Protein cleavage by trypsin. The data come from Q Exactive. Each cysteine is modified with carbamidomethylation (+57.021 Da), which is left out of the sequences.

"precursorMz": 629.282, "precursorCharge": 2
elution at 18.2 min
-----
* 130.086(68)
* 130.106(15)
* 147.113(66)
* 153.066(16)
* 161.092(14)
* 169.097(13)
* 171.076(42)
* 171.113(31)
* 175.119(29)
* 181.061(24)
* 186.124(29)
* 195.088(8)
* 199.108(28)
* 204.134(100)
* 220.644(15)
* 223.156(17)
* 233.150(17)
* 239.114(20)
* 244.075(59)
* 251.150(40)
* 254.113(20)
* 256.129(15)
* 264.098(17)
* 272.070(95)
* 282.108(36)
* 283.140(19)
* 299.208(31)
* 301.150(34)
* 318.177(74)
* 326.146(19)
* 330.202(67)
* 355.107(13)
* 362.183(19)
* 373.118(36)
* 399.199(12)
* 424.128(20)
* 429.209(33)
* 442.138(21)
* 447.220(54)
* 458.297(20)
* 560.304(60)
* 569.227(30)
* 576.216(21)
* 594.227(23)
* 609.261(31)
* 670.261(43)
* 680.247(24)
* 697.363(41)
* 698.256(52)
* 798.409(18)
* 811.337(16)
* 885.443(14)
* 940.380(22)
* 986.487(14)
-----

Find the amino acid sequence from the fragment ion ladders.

The neutral mass calculated from the precursor m/z 629.282 and charge 2+ is 1256.549 Da.

The y series goes from the C-terminus, and its starting value is water plus a proton (19.018):
y1 147.113: +128.095 = K
y2 204.134: +57.021 = G
y3 318.177: +114.043 = N
y4 447.220: +129.043 = E
y5 560.304: +113.084 = L/I
y6 697.363: +137.059 = H
y7 798.409: +101.046 = T
y8 885.443: +87.034 = S
y9 986.487: +101.044 = T
Intact peptide (MH+) less the final y ion: 271.07 = a gap, left open

b ladder, read from the N-terminal end, beginning with a proton (1.007):
b? 272.070: +271.063 = a gap, left open
b? 373.118: +101.048 = T
b? 698.256: +325.138 = a gap, left open
b? 811.337: +113.081 = L/I
b? 940.380: +129.043 = E
Difference between MH+ less water and the last b ion: 299.17 = maybe L/I + W; order not shown

Result: [271.063]TSTHLENGK, incomplete where a mass is shown. L is written for L/I.

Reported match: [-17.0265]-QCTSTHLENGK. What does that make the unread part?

- [-17.0265]-QC[+57.0215]: calculated 271.063, observed 271.063
Whole peptide: calculated 1256.546 Da, measured 1256.549.

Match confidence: confident, 99%
Peak annotations:
147.113  y1
204.134  y2
318.177  y3
447.220  y4
560.304  y5
697.363  y6
798.409  y7
885.443  y8
986.487  y9
272.070  b2
373.118  b3
698.256  b6
811.337  b7
940.380  b8
130.086  y1-NH3
186.124  y2-H2O
301.150  y3-NH3
429.209  y4-H2O
355.107  b3-H2O
442.138  b4-H2O
680.247  b6-H2O
244.075  a2
670.261  a6
223.156  HL-CO internal
239.114  TH internal
251.150  HL internal
326.146  STH internal